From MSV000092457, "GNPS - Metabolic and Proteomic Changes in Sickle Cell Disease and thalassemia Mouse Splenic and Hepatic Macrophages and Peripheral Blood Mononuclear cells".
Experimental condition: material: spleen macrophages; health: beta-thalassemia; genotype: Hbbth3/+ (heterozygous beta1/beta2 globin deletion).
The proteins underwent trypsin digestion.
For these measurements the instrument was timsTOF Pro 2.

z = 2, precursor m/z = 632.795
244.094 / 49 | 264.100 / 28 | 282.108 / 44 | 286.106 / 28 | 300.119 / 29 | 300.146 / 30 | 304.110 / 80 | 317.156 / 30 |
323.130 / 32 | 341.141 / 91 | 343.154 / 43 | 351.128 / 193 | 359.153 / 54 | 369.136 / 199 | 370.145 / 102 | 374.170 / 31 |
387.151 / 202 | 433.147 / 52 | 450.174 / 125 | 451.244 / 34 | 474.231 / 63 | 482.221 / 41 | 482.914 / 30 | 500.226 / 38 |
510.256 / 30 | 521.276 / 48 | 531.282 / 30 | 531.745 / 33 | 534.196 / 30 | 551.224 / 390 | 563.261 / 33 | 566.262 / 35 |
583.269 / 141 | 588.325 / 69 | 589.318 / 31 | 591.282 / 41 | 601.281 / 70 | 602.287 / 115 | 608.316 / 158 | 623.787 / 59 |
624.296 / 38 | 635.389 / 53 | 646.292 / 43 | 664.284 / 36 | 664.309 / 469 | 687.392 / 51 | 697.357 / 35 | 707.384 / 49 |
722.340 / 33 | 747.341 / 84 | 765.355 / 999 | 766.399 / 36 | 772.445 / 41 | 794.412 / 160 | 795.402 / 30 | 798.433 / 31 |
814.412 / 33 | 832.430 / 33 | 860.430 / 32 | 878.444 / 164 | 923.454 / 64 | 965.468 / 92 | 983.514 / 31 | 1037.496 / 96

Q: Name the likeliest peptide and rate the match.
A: (pyro)-QSTSLTLTC(cam)DR, very high

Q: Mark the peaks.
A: 765.355 -> y6; 664.309 -> y5; 551.224 -> y4; 387.151 -> b4; 369.136 -> b4-H2O; 878.444 -> y7; 583.269 -> b6-H2O; 450.174 -> y3; 965.468 -> y8; 747.341 -> y6-H2O; 601.281 -> b6; 474.231 -> y8-H2O++; 623.787 -> prec-H2O++; 433.147 -> y3-NH3; 282.108 -> b3-H2O; 646.292 -> y5-H2O; 482.221 -> b5-H2O; 860.430 -> y7-H2O; 374.170 -> y6-H2O++; 534.196 -> y4-NH3; 300.119 -> b3
Another precursor seems to contribute: DLNESVSAFQR [z=2] - 608.316 -> y5; 707.384 -> y6; 794.412 -> y7; 923.454 -> y8; 1037.496 -> y9